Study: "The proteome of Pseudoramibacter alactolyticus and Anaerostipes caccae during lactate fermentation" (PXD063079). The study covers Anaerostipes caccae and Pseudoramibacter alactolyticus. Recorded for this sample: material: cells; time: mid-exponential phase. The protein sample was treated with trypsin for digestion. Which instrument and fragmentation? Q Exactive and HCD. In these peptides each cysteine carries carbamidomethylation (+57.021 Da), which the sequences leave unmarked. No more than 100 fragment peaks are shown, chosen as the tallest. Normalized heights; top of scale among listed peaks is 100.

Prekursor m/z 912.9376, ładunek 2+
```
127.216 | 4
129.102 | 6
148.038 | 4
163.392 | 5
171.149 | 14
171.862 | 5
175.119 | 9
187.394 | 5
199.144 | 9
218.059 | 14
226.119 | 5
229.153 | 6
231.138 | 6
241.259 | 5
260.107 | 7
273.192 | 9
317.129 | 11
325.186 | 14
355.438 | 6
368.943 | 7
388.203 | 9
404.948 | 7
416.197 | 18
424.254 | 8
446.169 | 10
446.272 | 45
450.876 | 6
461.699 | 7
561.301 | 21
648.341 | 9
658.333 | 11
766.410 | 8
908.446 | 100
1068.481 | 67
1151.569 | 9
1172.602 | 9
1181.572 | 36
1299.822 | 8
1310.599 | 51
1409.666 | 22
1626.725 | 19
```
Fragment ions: 175.119: y1+; 446.272: y4+; 561.301: y5+; 908.446: y8+; 1068.481: y9+; 1181.572: y10+; 1310.599: y11+; 1409.666: y12+; 1626.725: y14+; 199.144: b2+; 416.197: b4+; 171.149: a2+; 388.203: a4+; 218.059: int(GC); 260.107: int(CV); 317.129: int(VGC); 446.169: int(GCVE)
Peptide matches:
- VVGCVELCPYSN(deam)GLTR (0.99)
Modifications: deamidation on N12
Calculated monoisotopic mass: 1823.8546 Da
Error: +3.3 ppm
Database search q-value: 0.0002
From protein: Pyridine nucleotide-disulfide oxidoreductase (ANACAC_02732, B0MGL4)
Protein positions: 180-195
Observed mass: 1823.861 Da
Order taken from the database: G3-C4, P9-S11, G13-T15